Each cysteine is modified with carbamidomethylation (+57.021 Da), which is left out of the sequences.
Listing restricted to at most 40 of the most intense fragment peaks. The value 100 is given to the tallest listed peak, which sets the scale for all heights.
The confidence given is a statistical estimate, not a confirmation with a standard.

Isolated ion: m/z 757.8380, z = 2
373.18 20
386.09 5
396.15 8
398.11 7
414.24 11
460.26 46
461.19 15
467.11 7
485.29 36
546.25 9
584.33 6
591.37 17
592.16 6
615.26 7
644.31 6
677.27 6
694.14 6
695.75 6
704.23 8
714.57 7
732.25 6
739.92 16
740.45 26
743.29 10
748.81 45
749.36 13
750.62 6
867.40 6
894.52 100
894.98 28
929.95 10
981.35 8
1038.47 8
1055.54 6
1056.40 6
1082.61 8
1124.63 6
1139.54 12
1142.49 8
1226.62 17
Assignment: SGGSSGTNLYMSPEK
Certainty: confident, 99%
Lower-ranked matches: none found
Mods: none
Chemical formula: C62H99N17O25S
Monoisotopic mass: 1513.6719 Da
Backbone bonds with an ion: 9 of 14
Residues whose order the peaks leave open: G2-S4, L9-Y10, P13-K15
Peak assignments: y3 = 373.18, y4 = 460.26, y5 = 591.37, y7 = 867.40, y8 = 981.35, y9 = 1082.61, y10 = 1139.54, y11 = 1226.62, y14(2+) = 714.57, b11 = 1055.54, b12 = 1142.49, b9-H2O = 743.29, b11-NH3 = 1038.47, b12-H2O = 1124.63, precursor-H2O(2+) = 748.81, y4 iso1 = 461.19

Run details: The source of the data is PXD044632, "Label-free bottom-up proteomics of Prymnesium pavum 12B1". Material from Prymnesium parvum was analysed. Experimental condition: strain: 12B1; material: lyophilized cell pellet; extract: tryptic peptides (urea/SDS lysate). The protease used was trypsin. Acquisition: CID on Orbitrap Fusion. Expect fragment mass errors of up to 0.5 m/z.